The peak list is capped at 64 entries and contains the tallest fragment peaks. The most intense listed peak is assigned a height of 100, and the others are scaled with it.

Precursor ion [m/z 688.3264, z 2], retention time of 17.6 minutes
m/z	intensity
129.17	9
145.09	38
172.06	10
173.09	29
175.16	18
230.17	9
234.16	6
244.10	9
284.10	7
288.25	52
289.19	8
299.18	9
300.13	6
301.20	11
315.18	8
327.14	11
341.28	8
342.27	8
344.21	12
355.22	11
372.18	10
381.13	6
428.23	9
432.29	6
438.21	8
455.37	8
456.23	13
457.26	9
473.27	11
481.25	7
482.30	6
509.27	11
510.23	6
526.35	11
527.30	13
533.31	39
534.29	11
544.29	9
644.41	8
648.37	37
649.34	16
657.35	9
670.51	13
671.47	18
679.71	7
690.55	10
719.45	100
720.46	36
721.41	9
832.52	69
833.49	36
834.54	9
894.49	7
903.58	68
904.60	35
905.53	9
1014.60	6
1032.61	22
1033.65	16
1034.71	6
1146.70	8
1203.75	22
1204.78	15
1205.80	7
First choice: TAGNEALADTQER
Reliability: 99%
PTMs: none
Calculated mass: 1374.6375 Da
Bonds covered: 10 of 12
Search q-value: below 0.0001
From protein: Transmembrane protein (TGME49_215660, S8EVQ4)
Organism: Toxoplasma gondii
Precursor neutral mass: 1374.638 Da
Stretches of unproven order: T1-A2, Q11-E12
Fragment matches: a2+ at 145.09; b2+ at 173.09; y1+ at 175.16; b3+ at 230.17; b4-NH3+ at 327.14; b4+ at 344.21; y3+ at 432.29; b5-H2O+ at 455.37; b5-NH3+ at 456.23; b5+ at 473.27; b6-H2O+ at 526.35; b6-NH3+ at 527.30; y4+ at 533.31; y4+ M+1 at 534.29; b6+ at 544.29; y5+ at 648.37; y5+ M+1 at 649.34; b7+ at 657.35; y6+ at 719.45; y6+ M+1 at 720.46; y7+ at 832.52; y7+ M+1 at 833.49; y8+ at 903.58; y8+ M+1 at 904.60; y9-H2O+ at 1014.60; y9+ at 1032.61; y9+ M+1 at 1033.65; y10+ at 1146.70; y11+ at 1203.75; y11+ M+1 at 1204.78

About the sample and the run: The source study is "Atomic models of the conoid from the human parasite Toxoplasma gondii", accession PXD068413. The sample under study is from Toxoplasma gondii. The digest was prepared with trypsin. Spectra from Orbitrap Eclipse. Expect fragment mass errors of up to 0.5 m/z.